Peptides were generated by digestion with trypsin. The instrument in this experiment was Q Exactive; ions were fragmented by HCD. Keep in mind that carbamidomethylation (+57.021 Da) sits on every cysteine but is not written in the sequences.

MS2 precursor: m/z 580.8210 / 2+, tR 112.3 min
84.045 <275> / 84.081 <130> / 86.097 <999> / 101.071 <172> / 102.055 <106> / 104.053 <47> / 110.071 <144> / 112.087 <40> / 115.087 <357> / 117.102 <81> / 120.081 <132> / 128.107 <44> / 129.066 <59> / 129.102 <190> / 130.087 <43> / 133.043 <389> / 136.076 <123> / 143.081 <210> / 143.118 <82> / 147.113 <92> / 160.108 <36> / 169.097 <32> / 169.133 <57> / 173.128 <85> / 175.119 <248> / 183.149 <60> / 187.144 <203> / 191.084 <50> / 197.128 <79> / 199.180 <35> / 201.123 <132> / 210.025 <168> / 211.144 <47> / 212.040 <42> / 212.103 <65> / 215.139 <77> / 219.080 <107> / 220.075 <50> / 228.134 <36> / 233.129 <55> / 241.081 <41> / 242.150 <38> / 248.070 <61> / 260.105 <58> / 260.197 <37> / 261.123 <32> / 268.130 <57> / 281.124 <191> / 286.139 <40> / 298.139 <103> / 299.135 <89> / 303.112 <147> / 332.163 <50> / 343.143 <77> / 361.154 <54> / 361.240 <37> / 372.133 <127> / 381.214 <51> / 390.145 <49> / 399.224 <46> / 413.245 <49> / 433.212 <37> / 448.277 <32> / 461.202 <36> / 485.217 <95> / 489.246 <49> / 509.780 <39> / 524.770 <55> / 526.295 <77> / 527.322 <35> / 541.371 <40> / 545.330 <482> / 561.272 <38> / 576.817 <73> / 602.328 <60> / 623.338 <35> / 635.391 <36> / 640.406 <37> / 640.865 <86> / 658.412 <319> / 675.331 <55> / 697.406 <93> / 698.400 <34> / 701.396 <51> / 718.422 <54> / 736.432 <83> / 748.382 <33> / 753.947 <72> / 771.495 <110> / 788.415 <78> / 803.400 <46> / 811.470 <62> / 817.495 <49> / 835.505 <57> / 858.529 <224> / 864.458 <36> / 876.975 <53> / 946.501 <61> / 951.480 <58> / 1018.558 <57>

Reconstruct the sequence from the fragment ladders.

Precursor record: m/z 580.8210 | charge 2+ | neutral mass 1159.627 Da.

y-ion ladder, read starting at the C-terminus, from H2O plus a proton (19.018):
y1 147.113: +128.095 = K
y2 260.197: +113.084 = L/I
y3 361.240: +101.043 = T
y4 448.277: +87.037 = S
y5 545.330: +97.053 = P
y6 658.412: +113.082 = L/I
y7 771.495: +113.083 = L/I
y8 858.529: +87.034 = S
y9 1018.558: +160.029 = C(+57.02)
Between the last y ion and the whole peptide (MH+): 142.08 = perhaps A + A

Stepping through the b ions from the N-terminus, beginning from a proton (1.007):
b? 143.081: +142.074 = perhaps A + A
b? 303.112: +160.031 = C(+57.02)
b? 390.145: +87.033 = S

So far the sequence reads (142.074 Da)CSLLPSTLK, with masses in place of the unread parts. Leu and Ile weigh the same, so both are written L.

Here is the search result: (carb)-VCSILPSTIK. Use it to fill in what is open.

(carb)-V weighs 142.074, for the gap of 142.074.
Whole peptide: calculated 1159.627 Da, measured 1159.627.

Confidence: 90%
What each peak is:
- imm K-NH3, 84.081
- imm L/I, 86.097
- a1, 115.087
- y1-H2O, 129.102
- y1-NH3, 130.087
- imm C(cam), 133.043
- b1, 143.081
- y1, 147.113
- y2, 260.197
- int(PST-H2O), 268.130
- int(PST), 286.139
- b2, 303.112
- int(CSI-H2O), 343.143
- int(CSI), 361.154
- y3, 361.240
- b3-H2O, 372.133
- b3, 390.145
- int(LPST), 399.224
- y4, 448.277
- b4-H2O, 485.217
- y9++, 509.780
- y5-H2O, 527.322
- y5, 545.330
- y6-H2O, 640.406
- y6, 658.412
- y7, 771.495
- y8, 858.529
- y9, 1018.558